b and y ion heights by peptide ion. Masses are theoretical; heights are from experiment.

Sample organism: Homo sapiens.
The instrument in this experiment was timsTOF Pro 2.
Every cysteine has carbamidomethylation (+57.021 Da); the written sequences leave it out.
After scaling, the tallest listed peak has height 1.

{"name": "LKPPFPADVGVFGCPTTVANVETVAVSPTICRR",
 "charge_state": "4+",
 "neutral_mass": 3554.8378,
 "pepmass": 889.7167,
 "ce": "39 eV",
 "mzs": [511.7871, 561.3213, 694.8694, 743.3816, 744.4036, 801.4250, 802.4352, 836.9436, 866.4771, 886.4778, 889.4672, 937.0016, 965.5455, 987.5255, 988.5356, 1022.5670, 1036.0519, 1059.5728, 1084.5641, 1116.0671, 1121.6354, 1144.5779, 1218.1122, 1249.1434, 1267.6464, 1325.7252, 1345.6913, 1485.7559],
 "intensities": [0.69, 0.66, 0.42, 0.15, 0.85, 0.63, 0.17, 0.58, 0.17, 0.55, 0.17, 1.00, 0.17, 0.88, 0.31, 0.62, 0.77, 0.72, 0.43, 0.15, 0.15, 0.54, 0.40, 0.58, 0.58, 0.15, 0.65, 0.71],
 "ann": ["b10++", "b11++", "y12++", "b14++", "y13++", "y14++", "y6", "y15++", "b8", "y16++", "y7", "y17++", "b9", "y18++", "y8", "b10", "y19++", "y9", "b21++", "y20++", "b11", "y21++", "y22++", "b24++", "y23++", "b13", "y25++", "b14"]}

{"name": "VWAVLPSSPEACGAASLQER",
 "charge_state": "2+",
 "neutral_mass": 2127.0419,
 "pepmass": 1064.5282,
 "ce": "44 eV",
 "mzs": [286.1550, 357.1921, 456.2605, 569.3446, 632.3362, 831.4319, 840.4614, 991.4626, 1062.4996, 1288.5950, 1559.7118, 1672.7959],
 "intensities": [0.68, 0.62, 0.70, 0.43, 0.74, 0.21, 1.00, 0.85, 0.21, 0.49, 0.21, 0.74],
 "ann": ["b2", "b3", "b4", "b5", "y5", "y8", "b8", "y9", "y10", "y12", "y15", "y16"]}

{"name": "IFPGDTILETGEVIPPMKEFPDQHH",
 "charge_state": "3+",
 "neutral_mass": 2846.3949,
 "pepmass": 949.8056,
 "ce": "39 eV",
 "mzs": [261.1598, 358.2125, 421.1942, 530.2609, 633.2739, 633.2902, 681.8166, 738.3586, 780.3423, 787.8928, 909.3849, 931.4487, 986.5193, 995.9700, 1052.5121, 1109.0541, 1159.5779, 1217.0914, 1245.6022, 1294.1285, 1346.6700, 1362.6260, 1367.6627, 1372.6995],
 "intensities": [0.45, 0.16, 0.19, 0.07, 0.56, 0.29, 0.33, 0.17, 0.15, 0.46, 0.16, 0.51, 0.30, 0.45, 0.39, 0.41, 0.25, 0.30, 0.25, 1.00, 0.15, 0.23, 0.07, 0.09],
 "ann": ["b2", "b3", "y3", "b5", "y5", "y10++", "y11++", "y12++", "y6", "y13++", "y7", "y16++", "b9", "y17++", "y18++", "y19++", "y20++", "y21++", "y22++", "y23++", "b24++", "y11", "y24++", "b13"]}

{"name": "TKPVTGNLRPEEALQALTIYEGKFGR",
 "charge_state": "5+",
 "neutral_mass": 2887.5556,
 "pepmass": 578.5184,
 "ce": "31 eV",
 "mzs": [282.6663, 428.7192, 535.7851, 564.3253, 592.3271, 693.3679, 697.3754, 753.9174, 856.4312, 1070.5629],
 "intensities": [0.25, 1.00, 0.51, 0.31, 0.11, 0.59, 0.56, 0.26, 0.24, 0.44],
 "ann": ["y5++", "y7++", "y9++", "y5", "y10++", "y6", "b13++", "b14++", "y7", "y9"]}

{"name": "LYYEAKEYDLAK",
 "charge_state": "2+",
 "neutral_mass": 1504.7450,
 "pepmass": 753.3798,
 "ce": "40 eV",
 "mzs": [277.1547, 331.2340, 440.2180, 446.2609, 609.3243, 738.3668, 866.4618, 897.4352, 937.4989, 1066.5415, 1175.5255, 1229.6049, 1359.6467, 1392.6682],
 "intensities": [1.00, 0.63, 0.30, 0.55, 0.16, 0.59, 0.24, 0.13, 0.12, 0.51, 0.27, 0.48, 0.44, 0.51],
 "ann": ["b2", "y3", "b3", "y4", "y5", "y6", "y7", "b7", "y8", "y9", "b9", "y10", "b11", "y11"]}

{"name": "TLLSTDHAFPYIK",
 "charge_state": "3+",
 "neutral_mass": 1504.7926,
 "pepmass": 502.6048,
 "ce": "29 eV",
 "mzs": [260.1969, 438.2423, 520.3130, 546.2797, 631.3297, 646.3377, 738.4185, 986.4942, 990.5043, 1091.5520],
 "intensities": [0.49, 0.22, 0.43, 1.00, 0.11, 0.95, 0.23, 0.45, 0.11, 0.28],
 "ann": ["y2", "y7++", "y4", "y9++", "b6", "y11++", "y6", "b9", "y8", "y9"]}

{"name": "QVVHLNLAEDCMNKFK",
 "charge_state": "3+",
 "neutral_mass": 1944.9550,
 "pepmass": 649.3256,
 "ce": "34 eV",
 "mzs": [294.1812, 346.1979, 414.1988, 464.2616, 471.7122, 536.3191, 577.3456, 667.3596, 691.3886, 827.3903, 859.9213, 1071.4598, 1482.7080],
 "intensities": [0.16, 0.41, 0.41, 0.81, 1.00, 0.41, 0.35, 0.38, 0.21, 0.89, 0.62, 0.16, 0.17],
 "ann": ["y2", "b6++", "y6++", "b4", "y7++", "y4", "b5", "y5", "b6", "y6", "y14++", "y8", "y12"]}

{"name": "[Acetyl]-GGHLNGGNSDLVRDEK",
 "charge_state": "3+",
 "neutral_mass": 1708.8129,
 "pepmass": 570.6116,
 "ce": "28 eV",
 "mzs": [538.2725, 578.2681, 595.2940, 652.3155, 660.3262, 708.8575, 717.8397],
 "intensities": [0.88, 1.00, 0.34, 0.64, 0.34, 0.30, 0.59],
 "ann": ["y9++", "b6", "y11++", "y12++", "b13++", "y13++", "b14++"]}

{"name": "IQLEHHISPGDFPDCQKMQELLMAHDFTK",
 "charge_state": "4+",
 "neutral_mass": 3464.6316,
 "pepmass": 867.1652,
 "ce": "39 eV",
 "mzs": [479.7589, 510.2558, 614.3094, 647.3148, 687.8437, 860.4315, 962.4764, 1001.9756, 1046.4867, 1196.0465, 1298.0874, 1309.1305, 1374.6801],
 "intensities": [0.52, 0.11, 1.00, 0.72, 0.57, 0.21, 0.53, 0.55, 0.25, 0.24, 0.27, 0.34, 0.54],
 "ann": ["b8++", "y4", "b11++", "y5", "b12++", "y14++", "y8", "b17++", "y17++", "b20++", "y22++", "b22++", "b12"]}

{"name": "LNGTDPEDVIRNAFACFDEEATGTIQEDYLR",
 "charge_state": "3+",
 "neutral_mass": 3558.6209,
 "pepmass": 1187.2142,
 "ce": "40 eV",
 "mzs": [451.2664, 501.2303, 566.2933, 698.3468, 771.8810, 807.3995, 823.3945, 842.3527, 936.4785, 1018.4625, 1037.5262, 1082.9839, 1094.5476, 1147.5051, 1183.0237, 1195.5953, 1210.6062, 1233.5475, 1253.5688, 1262.0582, 1312.5822, 1359.6450, 1369.1241, 1395.6750, 1636.7198, 1639.7446, 1666.7543, 1693.2618],
 "intensities": [0.18, 0.60, 0.42, 0.21, 0.70, 0.39, 0.42, 0.40, 0.72, 0.18, 0.44, 0.44, 0.47, 0.63, 0.54, 0.95, 0.19, 0.23, 0.42, 1.00, 0.44, 0.18, 0.75, 0.18, 0.96, 0.42, 0.44, 0.37],
 "ann": ["y3", "b5", "y4", "b13++", "b14++", "b15++", "y6", "b8", "y7", "b18++", "y8", "b19++", "y9", "b20++", "b21++", "y10", "b11", "b22++", "y21++", "b23++", "b24++", "y23++", "b25++", "y12", "b29++", "y14", "y29++", "b30++"]}

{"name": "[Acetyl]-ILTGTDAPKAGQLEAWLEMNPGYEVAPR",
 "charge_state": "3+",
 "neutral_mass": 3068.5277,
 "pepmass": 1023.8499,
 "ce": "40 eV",
 "mzs": [272.1717, 969.0044, 1030.4989, 1034.5247, 1133.5408, 1140.0725, 1178.5913, 1314.6361, 1364.1704],
 "intensities": [0.81, 0.15, 1.00, 0.38, 0.55, 0.40, 0.79, 0.18, 0.15],
 "ann": ["y2", "b18++", "y18++", "b19++", "y10", "b21++", "y21++", "b24++", "b25++"]}